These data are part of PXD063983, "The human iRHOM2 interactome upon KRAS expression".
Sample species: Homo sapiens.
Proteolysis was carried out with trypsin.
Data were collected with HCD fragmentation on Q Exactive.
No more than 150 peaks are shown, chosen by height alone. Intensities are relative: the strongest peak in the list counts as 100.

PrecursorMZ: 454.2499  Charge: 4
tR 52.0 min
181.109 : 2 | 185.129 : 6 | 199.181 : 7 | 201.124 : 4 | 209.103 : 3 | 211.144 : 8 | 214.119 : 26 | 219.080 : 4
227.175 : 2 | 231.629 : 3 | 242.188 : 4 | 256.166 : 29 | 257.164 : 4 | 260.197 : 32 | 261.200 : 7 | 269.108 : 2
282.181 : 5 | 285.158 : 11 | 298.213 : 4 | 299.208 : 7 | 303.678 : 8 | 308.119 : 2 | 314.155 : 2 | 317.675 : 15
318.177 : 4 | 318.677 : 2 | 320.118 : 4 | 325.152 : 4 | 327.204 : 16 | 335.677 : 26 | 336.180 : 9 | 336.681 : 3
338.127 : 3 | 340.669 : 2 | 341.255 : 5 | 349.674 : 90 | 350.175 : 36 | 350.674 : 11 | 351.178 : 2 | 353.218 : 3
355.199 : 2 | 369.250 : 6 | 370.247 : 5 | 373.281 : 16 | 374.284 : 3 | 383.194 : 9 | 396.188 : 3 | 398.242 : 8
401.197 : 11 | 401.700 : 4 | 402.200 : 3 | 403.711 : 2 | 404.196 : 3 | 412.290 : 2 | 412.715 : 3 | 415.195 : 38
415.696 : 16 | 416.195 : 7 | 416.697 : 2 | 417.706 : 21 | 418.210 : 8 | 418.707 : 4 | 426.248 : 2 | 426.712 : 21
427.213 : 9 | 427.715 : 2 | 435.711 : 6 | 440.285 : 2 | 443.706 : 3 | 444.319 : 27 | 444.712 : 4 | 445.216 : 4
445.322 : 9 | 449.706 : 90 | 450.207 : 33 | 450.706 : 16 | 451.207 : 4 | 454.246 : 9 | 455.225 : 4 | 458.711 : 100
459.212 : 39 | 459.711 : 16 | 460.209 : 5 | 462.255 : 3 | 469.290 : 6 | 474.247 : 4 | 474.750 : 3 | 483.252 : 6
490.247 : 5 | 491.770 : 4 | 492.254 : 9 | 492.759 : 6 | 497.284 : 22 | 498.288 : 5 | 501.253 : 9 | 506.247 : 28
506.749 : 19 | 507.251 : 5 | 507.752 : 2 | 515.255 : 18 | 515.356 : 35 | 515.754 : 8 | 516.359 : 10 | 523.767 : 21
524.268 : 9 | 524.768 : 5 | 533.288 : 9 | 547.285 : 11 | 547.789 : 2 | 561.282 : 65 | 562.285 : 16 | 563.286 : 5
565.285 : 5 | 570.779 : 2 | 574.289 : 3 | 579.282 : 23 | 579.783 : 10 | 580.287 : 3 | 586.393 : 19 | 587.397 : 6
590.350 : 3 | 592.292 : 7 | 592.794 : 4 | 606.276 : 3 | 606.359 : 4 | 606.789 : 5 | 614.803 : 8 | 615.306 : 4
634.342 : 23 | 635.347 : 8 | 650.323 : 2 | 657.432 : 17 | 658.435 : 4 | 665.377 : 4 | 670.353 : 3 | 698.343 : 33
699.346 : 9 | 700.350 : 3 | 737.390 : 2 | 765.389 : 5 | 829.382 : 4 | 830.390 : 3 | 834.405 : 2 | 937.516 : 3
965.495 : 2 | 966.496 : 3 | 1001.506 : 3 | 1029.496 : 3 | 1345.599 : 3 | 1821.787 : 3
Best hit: RM[Oxidation]SVAHMSLQAAAALLK, confident
Modified residues: oxidation on M2 | Molecular formula: C77H136N24O22S2 | Mass error: +0.1 ppm | From protein: Inactive rhomboid protein 2 (RHBDF2, Q6PJF5) | Residues: 237-253
Fragment matches: 458.71 [b8++], 349.67 [b6++], 449.71 [b8-H2O++], 561.28 [b5], 459.21 [b8++ M+1], 415.20 [b7++], 350.18 [b6++ M+1], 515.36 [y5], 698.34 [b6], 450.21 [b8-H2O++ M+1], 260.20 [y2], 256.17 [internal AAL], 506.25 [b9-H2O++], 444.32 [y4], 214.12 [internal AAA], 634.34 [b6-CH4SO], 579.28 [b10++], 497.28 [b5-CH4SO], 586.39 [y6], 506.75 [b9-H2O++ M+1], 515.26 [b9++], 657.43 [y7], 373.28 [y3], 459.71 [b8++ M+2], 327.20 [internal AAAL], 450.71 [b8-H2O++ M+2], 415.70 [b7++ M+1], 562.29 [b5 M+1], 285.16 [internal AAAA], 350.67 [b6++ M+2], 579.78 [b10++ M+1], 516.36 [y5 M+1], 533.29 [a5], 699.35 [b6 M+1], 445.32 [y4 M+1], 515.75 [b9++ M+1], 614.80 [b11++], 635.35 [b6-CH4SO M+1], 199.18 [internal LL-CO], 416.20 [b7++ M+2], 261.20 [y2 M+1], 369.25 [internal AALL], 185.13 [internal AL], 587.40 [y6 M+1], 490.25 [b4], 498.29 [b5-CH4SO M+1], 765.39 [b7-CH4SO], 460.21 [b8++ M+3], 507.25 [b9-H2O++ M+2], 563.29 [b5 M+2], 219.08 [internal MS], 829.38 [b7], 658.44 [y7 M+1], 298.21 [internal ALL], 242.19 [y2-H2O], 451.21 [b8-H2O++ M+3], 615.31 [b11++ M+1], 201.12 [internal SL], 1029.50 [b9], 580.29 [b10++ M+2], 700.35 [b6 M+2], 830.39 [b7 M+1], 209.10 [internal AH], 1001.51 [a9], 374.28 [y3 M+1], 966.50 [b9-CH4SO M+1], 416.70 [b7++ M+3], 507.75 [b9-H2O++ M+3], 227.18 [internal LL], 965.50 [b9-CH4SO], 426.25 [b4-CH4SO], 269.11 [internal HM], 650.32 [b12++], 351.18 [b6++ M+3], 181.11 [internal AH-CO], 340.67 [b6-H2O++]